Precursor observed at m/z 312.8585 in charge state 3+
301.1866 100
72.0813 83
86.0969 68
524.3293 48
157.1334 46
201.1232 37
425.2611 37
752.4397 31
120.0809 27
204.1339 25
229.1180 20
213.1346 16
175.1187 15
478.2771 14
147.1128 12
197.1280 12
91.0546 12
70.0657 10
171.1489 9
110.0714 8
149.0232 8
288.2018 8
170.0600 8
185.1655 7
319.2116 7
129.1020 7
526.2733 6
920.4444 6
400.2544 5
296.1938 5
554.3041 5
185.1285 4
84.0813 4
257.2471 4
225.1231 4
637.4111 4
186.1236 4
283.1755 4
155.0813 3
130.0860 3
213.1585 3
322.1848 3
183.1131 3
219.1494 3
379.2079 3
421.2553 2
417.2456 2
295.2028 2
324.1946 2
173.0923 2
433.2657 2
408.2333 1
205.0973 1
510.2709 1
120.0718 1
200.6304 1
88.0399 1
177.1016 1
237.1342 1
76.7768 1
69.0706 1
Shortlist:
1. AIDLVHIR 99%
PTMs: none | Theoretical neutral mass: 935.5553 Da | Precursor mass error: -1.7 ppm | Explained intensity: 58% | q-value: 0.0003 | Precursor neutral mass: 935.554 Da | Stretches of unproven order: none
What each peak is:
- y1, 175.1187
- y2, 288.2018
- y3, 425.2611
- y3 2+, 213.1346
- y4, 524.3293
- y5, 637.4111
- y5 2+, 319.2116
- y6, 752.4397
- y7 2+, 433.2657
- b2, 185.1285
- y3-NH3, 408.2333
- a2, 157.1334
- internal LV-CO, 185.1655
- internal ID-CO, 201.1232
- internal LV, 213.1585
- internal ID, 229.1180
- internal VH, 237.1342
- imm. V, 72.0813
- imm. L/I, 86.0969
- imm. D, 88.0399
- imm. H, 110.0714

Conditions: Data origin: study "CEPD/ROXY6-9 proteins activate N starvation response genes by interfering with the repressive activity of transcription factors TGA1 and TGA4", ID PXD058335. Sample from Arabidopsis thaliana. Roots labeled with 150 µM biotin for 1 h; streptavidin bead enrichment of biotinylated proteins, SDS-PAGE in-gel trypsin digest, C18 StageTip cleanup; nanoLC-MS/MS on Q Exactive HF, DDA top10 HCD. Sample details: strain: Col-0; material: root; treatment: biotin 150 µM, 1 h; extract: streptavidin pull-down of biotinylated proteins. Digestion was done with trypsin. The experiment used Q Exactive HF as its mass spectrometer. Peaks come from MaxQuant's processed lists, in which most multiply charged fragments are given as 1+.